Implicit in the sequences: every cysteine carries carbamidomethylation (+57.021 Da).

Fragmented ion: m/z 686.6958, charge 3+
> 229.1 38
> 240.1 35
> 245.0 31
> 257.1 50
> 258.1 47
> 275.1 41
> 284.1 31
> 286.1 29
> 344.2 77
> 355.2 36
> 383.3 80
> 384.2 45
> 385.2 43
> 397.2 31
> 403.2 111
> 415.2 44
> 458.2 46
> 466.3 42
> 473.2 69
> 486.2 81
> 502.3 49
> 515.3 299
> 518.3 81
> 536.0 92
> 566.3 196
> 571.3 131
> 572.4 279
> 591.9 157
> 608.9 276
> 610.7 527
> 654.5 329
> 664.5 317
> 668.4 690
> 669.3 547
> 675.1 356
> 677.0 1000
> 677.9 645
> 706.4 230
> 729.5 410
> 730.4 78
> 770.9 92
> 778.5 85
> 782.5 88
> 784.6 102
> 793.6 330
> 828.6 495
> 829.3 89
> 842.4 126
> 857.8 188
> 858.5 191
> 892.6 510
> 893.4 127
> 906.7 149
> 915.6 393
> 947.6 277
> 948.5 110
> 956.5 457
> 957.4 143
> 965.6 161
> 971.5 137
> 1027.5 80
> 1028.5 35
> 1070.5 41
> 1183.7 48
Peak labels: none
Leading candidate: unidentified
Measured neutral mass: 2057.066 Da

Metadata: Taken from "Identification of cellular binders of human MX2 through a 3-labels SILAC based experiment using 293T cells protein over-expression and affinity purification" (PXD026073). The sample was obtained from Homo sapiens. Experimental condition: strain: 293T; material: cell lysate; extract: streptavidin affinity purification. Digestion: trypsin. Spectrometer: LTQ Orbitrap Velos. Fragment m/z values are accurate only to about 0.5.